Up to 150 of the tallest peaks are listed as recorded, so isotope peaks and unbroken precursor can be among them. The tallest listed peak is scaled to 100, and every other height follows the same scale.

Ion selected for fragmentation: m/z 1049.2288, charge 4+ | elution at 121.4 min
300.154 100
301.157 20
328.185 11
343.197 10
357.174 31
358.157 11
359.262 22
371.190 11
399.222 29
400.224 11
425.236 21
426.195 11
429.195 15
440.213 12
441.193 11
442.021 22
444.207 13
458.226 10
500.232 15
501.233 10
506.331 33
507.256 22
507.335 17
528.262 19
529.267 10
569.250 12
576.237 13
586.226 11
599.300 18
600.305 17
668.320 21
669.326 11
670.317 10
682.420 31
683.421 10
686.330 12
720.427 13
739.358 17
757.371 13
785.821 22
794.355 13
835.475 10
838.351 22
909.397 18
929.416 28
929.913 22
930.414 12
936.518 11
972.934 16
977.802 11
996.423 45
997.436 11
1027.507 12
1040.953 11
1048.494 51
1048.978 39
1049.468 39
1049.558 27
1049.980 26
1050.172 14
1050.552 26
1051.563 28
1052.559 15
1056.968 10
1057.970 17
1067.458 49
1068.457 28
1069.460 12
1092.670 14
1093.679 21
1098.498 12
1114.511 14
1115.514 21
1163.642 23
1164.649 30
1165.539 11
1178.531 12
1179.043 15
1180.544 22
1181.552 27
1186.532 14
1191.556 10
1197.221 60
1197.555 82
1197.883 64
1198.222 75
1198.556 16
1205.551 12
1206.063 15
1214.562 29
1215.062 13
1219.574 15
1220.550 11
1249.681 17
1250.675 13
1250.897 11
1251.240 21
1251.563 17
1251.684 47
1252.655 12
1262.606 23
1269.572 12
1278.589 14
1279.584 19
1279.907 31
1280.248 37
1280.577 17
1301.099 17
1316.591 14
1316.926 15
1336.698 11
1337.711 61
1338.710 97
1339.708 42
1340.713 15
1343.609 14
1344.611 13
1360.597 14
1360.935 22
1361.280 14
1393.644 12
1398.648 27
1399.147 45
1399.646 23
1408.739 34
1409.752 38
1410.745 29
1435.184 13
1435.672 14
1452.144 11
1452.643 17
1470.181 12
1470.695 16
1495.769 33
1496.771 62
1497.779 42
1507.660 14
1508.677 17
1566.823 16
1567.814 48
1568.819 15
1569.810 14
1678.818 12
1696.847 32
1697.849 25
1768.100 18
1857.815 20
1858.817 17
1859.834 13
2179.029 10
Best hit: IDQSC(cam)PTVC(cam)GHAAPVLDIQWSPHDDNVIASASEDC(cam)TVK isolated at M+1, probability 0.35 or IDQSC(cam)PTVC(cam)GHAAPVLDIQ(deam)WSPHDDNVIASASEDC(cam)TVK, probability 0.30
A deamidated peptide is hard to tell from a heavier isotope of the unmodified one.
Observed mass: 4192.886 Da (M+1 peak)
Assigned peaks, assuming the first: 328.19: VLD internal | 343.20: IASA internal | 357.17: b3+ | 425.24: PVLD internal | 426.20: b4-H2O+ | 444.21: b4+ | 507.26: y4+ | 586.23: b5-H2O+ | 838.35: y7+ | 909.40: y8+ | 929.42: y17++ | 929.91: y17++ isotope | 930.41: y17++ 2nd isotope | 972.93: y18++ | 996.42: y9+ | 1048.98: parent++++ | 1056.97: y19-H2O++ | 1067.46: y10+ | 1068.46: y10+ isotope | 1069.46: y10+ 2nd isotope | 1180.54: y11+ | 1181.55: y11+ isotope | 1186.53: y21++ | 1197.22: y33+++ | 1197.56: y33+++ isotope | 1197.88: y33+++ 2nd isotope | 1198.22: y33+++ 3rd isotope | 1262.61: y12-NH3+ | 1279.58: y35+++ | 1316.59: b36+++ | 1316.93: b36+++ isotope | 1360.60: y37+++ | 1360.94: y37+++ isotope | 1361.28: y37+++ 2nd isotope | 1393.64: y13+ | 1398.65: y25++ | 1399.15: y25++ isotope | 1399.65: y25++ 2nd isotope | 1508.68: y14+ | 1857.82: y17+ | 1858.82: y17+ isotope | 1859.83: y17+ 2nd isotope

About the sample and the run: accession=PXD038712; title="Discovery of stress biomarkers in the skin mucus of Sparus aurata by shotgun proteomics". Source organism: Sparus aurata. The digesting enzyme was trypsin. The instrument was Q Exactive.